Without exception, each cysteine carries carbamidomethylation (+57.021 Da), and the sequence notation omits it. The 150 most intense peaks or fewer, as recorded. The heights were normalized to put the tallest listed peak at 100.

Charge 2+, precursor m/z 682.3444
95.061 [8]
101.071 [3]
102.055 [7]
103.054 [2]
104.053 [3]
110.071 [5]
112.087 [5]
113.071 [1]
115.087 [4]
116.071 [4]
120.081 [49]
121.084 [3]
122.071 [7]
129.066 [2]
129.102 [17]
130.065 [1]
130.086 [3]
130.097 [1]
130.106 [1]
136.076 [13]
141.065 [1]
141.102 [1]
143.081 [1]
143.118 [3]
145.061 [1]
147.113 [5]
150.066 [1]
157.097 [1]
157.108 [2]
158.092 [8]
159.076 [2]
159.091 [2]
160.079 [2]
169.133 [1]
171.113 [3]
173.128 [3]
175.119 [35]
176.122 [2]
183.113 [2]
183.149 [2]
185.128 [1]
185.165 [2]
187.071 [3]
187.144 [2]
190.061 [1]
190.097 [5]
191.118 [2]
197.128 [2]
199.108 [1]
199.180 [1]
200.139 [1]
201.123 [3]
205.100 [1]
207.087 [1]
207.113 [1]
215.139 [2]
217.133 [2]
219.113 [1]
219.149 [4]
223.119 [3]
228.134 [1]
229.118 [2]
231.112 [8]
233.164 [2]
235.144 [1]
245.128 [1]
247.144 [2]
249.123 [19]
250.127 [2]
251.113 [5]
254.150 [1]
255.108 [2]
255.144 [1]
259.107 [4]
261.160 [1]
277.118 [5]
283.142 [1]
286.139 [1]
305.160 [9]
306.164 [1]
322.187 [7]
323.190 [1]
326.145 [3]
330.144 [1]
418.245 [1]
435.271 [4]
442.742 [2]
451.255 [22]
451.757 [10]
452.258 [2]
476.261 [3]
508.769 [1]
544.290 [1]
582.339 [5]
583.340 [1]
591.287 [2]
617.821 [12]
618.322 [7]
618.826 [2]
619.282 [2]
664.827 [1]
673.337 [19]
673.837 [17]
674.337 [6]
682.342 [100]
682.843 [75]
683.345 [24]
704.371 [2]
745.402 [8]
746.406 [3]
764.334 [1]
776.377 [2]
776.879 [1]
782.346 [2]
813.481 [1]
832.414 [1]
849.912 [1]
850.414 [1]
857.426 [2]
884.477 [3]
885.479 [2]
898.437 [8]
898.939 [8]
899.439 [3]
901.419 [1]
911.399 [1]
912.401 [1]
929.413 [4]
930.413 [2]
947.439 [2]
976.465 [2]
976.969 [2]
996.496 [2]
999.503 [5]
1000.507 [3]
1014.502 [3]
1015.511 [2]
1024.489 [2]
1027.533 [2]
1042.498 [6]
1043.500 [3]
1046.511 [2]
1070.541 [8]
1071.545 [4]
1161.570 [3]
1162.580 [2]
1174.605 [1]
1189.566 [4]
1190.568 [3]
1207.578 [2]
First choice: EFADRYFIFR
Confidence: 0.99
Mods: none
Share of listed intensity explained: 74%
Backbone bonds with an ion: 9 of 9
Protein match: dTDP-4-dehydrorhamnose reductase (rfbD, C7G9K2)
Species: Roseburia intestinalis
Precursor neutral mass: 1362.674 Da
Fragment annotation:
y1+	175.119
y2+	322.187
y3+	435.271
y4+	582.339
y5+	745.402
y6++	451.255
y7++	508.769
y8++	544.290
y9++	617.821
b2+	277.118
b5+	619.282
b6+	782.346
b7+	929.413
b8+	1042.498
b9+	1189.566
y1-H2O+	157.108
y1-NH3+	158.092
y2-NH3+	305.160
y3-NH3+	418.245
y6-NH3+	884.477
y6-NH3++	442.742
y7-NH3+	999.503
y8-NH3+	1070.541
b2-H2O+	259.107
b3-H2O+	330.144
b6-H2O+	764.334
b7-H2O+	911.399
b8-H2O+	1024.489
a1+	102.055
a2+	249.123
a5+	591.287
a7+	901.419
a8+	1014.502
a9+	1161.570
prec-H2O++	673.337
prec++	682.342
int AD-CO	159.076
int AD	187.071
int FA-CO	191.118
int FA	219.113
int FI-CO	233.164
int FI	261.160
Imm-R-NH3	112.087
Imm-F	120.081
Imm-Y	136.076
Imm-F isotope	121.084
y1+ isotope	176.122
a2+ isotope	250.127
y2-NH3+ isotope	306.164
y2+ isotope	323.190
y6++ isotope	451.757
y6++ 2nd isotope	452.258
y4+ isotope	583.340
y9++ isotope	618.322
y9++ 2nd isotope	618.826
prec-H2O++ isotope	673.837
prec-H2O++ 2nd isotope	674.337
prec++ isotope	682.843
prec++ 2nd isotope	683.345
y5+ isotope	746.406
y6-NH3+ isotope	885.479
b7-H2O+ isotope	912.401
b7+ isotope	930.413
y7-NH3+ isotope	1000.507
a8+ isotope	1015.511
b8+ isotope	1043.500
y8-NH3+ isotope	1071.545
a9+ isotope	1162.580
b9+ isotope	1190.568

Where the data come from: The sample material stems from Roseburia intestinalis L1-82. Recorded for this sample: strain: L1-82; genome: PRJNA30005; medium: YCFA with 0.5% glucose; time: mid-exponential phase. Peptides were produced with trypsin as the protease. The instrument in this experiment was Q Exactive; ions were fragmented by HCD.